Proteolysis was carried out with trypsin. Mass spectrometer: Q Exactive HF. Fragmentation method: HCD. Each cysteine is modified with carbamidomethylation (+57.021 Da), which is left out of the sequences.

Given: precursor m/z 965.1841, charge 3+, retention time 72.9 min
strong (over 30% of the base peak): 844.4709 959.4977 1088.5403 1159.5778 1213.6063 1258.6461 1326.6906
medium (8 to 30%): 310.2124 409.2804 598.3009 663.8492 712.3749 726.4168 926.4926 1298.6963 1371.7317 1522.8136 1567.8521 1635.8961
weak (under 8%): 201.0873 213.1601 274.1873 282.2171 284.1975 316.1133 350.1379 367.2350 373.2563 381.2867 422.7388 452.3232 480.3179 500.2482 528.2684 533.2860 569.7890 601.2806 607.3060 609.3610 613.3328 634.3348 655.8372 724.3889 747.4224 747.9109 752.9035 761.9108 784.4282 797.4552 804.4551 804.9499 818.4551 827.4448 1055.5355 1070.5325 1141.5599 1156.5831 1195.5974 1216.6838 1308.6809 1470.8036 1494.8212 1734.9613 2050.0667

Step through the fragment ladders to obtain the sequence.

Precursor m/z = 965.1841, charge = 3+, neutral mass = 2892.530 Da.

The y series is read from the C-terminus and starts from water plus a proton (19.018):
y2 274.1873: +255.1695 = possibly R + V
y3 373.2563: +99.0690 = V
y4 533.2860: +160.0297 = C(+57.02)
y5 634.3348: +101.0488 = T
y6 747.4224: +113.0876 = L/I
y7 844.4709: +97.0485 = P
y8 959.4977: +115.0268 = D
y9 1088.5403: +129.0426 = E
y10 1159.5778: +71.0375 = A
y11 1258.6461: +99.0683 = V
y12 1371.7317: +113.0856 = L/I
y13 1470.8036: +99.0719 = V
y14 1567.8521: +97.0485 = P
Subtracting the last y ion from MH+: 1325.69 = an unread stretch

b series, read from the N-terminus, starting from a proton (1.007):
b ion 500.2482: +499.2409 = an unread stretch
b ion 613.3328: +113.0846 = L/I
b ion 726.4168: +113.0840 = L/I
b ion 797.4552: +71.0384 = A
b ion 926.4926: +129.0374 = E
b ion 1055.5355: +129.0429 = E
b ion 1156.5831: +101.0476 = T
b ion 1213.6063: +57.0232 = G
b ion 1326.6906: +113.0843 = L/I
b ion 1522.8136: +196.1230 = possibly P + V
b ion 1635.8961: +113.0825 = L/I
b ion 1734.9613: +99.0652 = V
b ion 2050.0667: +315.1054 = possibly E + W

From these steps alone: [499.2409 Da]LLAEETGLPVLVAEDPLTCV[255.1695 Da]. Each L may be isoleucine.

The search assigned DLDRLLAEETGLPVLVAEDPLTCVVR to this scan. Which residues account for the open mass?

The gap of 499.2409 is DLDR, calculated 499.239.
The gap of 255.1695 is VR, calculated 255.170.
Total: 2892.527 Da calculated, 2892.530 Da from the precursor.

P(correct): 0.99
What each peak is:
- y2 +VR, 274.1873
- y3 +V, 373.2563
- y4 +C, 533.2860
- y5 +T, 634.3348
- y6 +L, 747.4224
- y7 +P, 844.4709
- y7^2+, 422.7388
- y8 +D, 959.4977
- y9 +E, 1088.5403
- y10 +A, 1159.5778
- y11 +V, 1258.6461
- y12 +L, 1371.7317
- y13 +V, 1470.8036
- y14 +P, 1567.8521
- y14^2+, 784.4282
- b4, 500.2482
- b5 +L, 613.3328
- b6 +L, 726.4168
- b7 +A, 797.4552
- b8 +E, 926.4926
- b9 +E, 1055.5355
- b9^2+, 528.2684
- b10 +T, 1156.5831
- b11 +G, 1213.6063
- b11^2+, 607.3060
- b12 +L, 1326.6906
- b12^2+, 663.8492
- b13^2+ +P, 712.3749
- b14 +V, 1522.8136
- b14^2+, 761.9108
- b15 +L, 1635.8961
- b15^2+, 818.4551
- b16 +V, 1734.9613
- b19 +AED, 2050.0667
- y7-NH3, 827.4448
- y9-H2O, 1070.5325
- y10-H2O, 1141.5599
- b10-H2O^2+, 569.7890
- b11-H2O, 1195.5974
- b11-H2O^2+, 598.3009
- b12-H2O, 1308.6809
- b14-H2O^2+, 752.9035
- a12, 1298.6963
- a14, 1494.8212
- AE internal, 201.0873
- VL internal, 213.1601
- LVA internal, 284.1975
- LPV internal, 310.2124
- AED internal, 316.1133
- GLPV internal, 367.2350
- PVLV internal, 409.2804
- PVLVA internal, 480.3179
- PVLVAE internal, 609.3610